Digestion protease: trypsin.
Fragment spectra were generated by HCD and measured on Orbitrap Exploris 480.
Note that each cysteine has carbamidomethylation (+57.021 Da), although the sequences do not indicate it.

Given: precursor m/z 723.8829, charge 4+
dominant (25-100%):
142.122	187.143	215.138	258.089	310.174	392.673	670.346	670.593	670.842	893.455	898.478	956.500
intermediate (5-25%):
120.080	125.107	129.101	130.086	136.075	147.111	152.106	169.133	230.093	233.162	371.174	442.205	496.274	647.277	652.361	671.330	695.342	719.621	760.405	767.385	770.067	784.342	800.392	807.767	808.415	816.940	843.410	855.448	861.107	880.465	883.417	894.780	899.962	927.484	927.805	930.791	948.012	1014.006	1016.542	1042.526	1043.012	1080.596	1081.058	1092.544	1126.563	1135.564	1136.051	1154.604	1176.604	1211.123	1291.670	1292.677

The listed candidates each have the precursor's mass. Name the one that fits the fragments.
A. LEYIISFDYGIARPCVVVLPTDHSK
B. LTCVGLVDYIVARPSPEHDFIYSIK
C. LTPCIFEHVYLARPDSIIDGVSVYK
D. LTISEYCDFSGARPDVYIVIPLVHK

Choose C, LTPCIFEHVYLARPDSIIDGVSVYK.

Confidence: very high, 99%
Assignments:
120.080,immonium F
129.101,y(1)-H2O+
130.086,y(1)-NH3+
136.075,immonium Y
147.111,y(1)+
187.143,a(2)+
215.138,b(2)+
230.093,int. PC-CO
258.089,int. PC
310.174,y(2)+
371.174,int. PCI
496.274,y(4)+
652.361,y(6)+
670.346,y(23)++++
670.593,y(23)++++ M+1
670.842,y(23)++++ M+2
719.621,prec-NH3++++
760.405,y(14)++
767.385,y(7)+
770.067,y(20)+++
784.342,int. PCIFEH
807.767,y(21)+++
816.940,y(15)++
843.410,b(7)-H2O+
861.107,y(22)+++
880.465,y(8)+
893.455,y(23)+++
898.478,y(16)++
948.012,y(17)++
1016.542,y(18)++
1080.596,y(10)+
1081.058,y(19)++
1154.604,y(20)++
1211.123,y(21)++
1292.677,y(12)+